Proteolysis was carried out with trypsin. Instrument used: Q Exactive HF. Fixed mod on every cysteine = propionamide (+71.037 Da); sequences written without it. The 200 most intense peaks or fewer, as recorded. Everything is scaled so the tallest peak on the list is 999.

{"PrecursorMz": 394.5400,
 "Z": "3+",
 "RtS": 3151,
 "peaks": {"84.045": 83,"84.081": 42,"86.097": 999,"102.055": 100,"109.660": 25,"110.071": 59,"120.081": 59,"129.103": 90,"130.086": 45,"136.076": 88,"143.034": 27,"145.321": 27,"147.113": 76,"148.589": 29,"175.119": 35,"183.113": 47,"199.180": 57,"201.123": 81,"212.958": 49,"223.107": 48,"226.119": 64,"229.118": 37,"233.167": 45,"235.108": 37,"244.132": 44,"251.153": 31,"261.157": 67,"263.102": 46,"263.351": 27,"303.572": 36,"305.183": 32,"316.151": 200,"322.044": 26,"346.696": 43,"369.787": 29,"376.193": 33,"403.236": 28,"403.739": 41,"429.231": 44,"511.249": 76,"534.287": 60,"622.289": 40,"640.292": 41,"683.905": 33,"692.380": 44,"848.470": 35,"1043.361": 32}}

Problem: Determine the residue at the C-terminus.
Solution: K, lysine.

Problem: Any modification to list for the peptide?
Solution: None to report.

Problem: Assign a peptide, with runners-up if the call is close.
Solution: SDLLLESYNK - 95%

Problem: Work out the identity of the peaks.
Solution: 86.097 -> Imm-L/I | 316.151 -> b(3) | 102.055 -> Imm-E | 129.103 -> y(1)-H2O | 136.076 -> Imm-Y | 84.045 -> Imm-E-H2O | 201.123 -> DL-CO internal | 147.113 -> y(1) | 511.249 -> y(4) | 261.157 -> y(2) | 130.086 -> y(1)-NH3 | 429.231 -> b(4) | 244.132 -> y(2)-NH3 | 84.081 -> Imm-K-NH3 | 640.292 -> y(5) | 622.289 -> y(5)-H2O | 229.118 -> DL internal